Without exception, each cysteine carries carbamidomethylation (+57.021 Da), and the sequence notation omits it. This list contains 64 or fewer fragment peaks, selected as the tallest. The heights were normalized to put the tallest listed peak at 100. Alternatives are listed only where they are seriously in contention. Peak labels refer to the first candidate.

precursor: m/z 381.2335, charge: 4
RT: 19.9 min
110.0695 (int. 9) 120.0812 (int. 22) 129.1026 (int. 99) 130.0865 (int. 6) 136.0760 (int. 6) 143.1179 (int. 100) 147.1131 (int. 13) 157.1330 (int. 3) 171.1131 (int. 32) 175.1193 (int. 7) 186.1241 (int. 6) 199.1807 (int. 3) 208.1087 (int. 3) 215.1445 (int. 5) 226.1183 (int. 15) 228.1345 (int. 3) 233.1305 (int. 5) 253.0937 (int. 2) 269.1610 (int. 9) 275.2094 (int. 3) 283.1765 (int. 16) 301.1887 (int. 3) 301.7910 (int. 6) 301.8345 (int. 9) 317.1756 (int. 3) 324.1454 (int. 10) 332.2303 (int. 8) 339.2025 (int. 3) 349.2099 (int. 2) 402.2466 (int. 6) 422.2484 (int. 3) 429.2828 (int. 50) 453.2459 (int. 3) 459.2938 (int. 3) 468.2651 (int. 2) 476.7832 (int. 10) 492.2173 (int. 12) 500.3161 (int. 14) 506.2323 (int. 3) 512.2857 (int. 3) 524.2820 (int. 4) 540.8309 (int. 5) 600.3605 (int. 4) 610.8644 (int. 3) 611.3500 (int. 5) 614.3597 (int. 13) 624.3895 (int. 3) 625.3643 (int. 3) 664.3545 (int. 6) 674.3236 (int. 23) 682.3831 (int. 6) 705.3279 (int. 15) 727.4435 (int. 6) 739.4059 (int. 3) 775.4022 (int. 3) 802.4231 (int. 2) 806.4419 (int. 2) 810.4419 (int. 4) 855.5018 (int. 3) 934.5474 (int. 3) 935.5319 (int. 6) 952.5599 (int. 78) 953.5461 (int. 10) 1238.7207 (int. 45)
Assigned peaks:
147.1131 → y1
275.2094 → y2
332.2303 → y3
429.2828 → y4
215.1445 → y4++
500.3161 → y5
614.3597 → y6
727.4435 → y7
855.5018 → y8
952.5599 → y9
476.7832 → y9++
540.8309 → y10++
1238.7207 → y12
171.1131 → b2
129.1026 → y1-H2O
130.0865 → y1-NH3
935.5319 → y9-NH3
468.2651 → y9-NH3++
610.8644 → y12-H2O++
611.3500 → y12-NH3++
143.1179 → a2
186.1241 → internal-GK
226.1183 → internal-PQ
228.1345 → internal-LN
283.1765 → internal-PGK
339.2025 → internal-PQL
453.2459 → internal-PQLN
524.2820 → internal-PQLNA
Shortlist: {"IGLGTKPQLNAPGKK": "99%"}
PTMs: none
Chemical formula: C68H120N20O19
Share of listed intensity explained: 72%
Bonds covered: 12 of 14
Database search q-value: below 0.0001
Source protein: Transcriptional activator (SMACR_01263, A0A8S8ZW95)
Protein positions: 364-378
Neutral mass: 1520.905 Da

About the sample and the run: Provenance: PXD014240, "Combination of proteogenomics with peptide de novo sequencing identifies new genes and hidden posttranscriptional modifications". organism=Sordaria macrospora. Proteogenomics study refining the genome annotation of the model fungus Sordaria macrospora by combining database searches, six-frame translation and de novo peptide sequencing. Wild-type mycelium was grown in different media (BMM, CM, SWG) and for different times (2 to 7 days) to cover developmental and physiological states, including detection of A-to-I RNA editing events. The protein sample was treated with trypsin for digestion.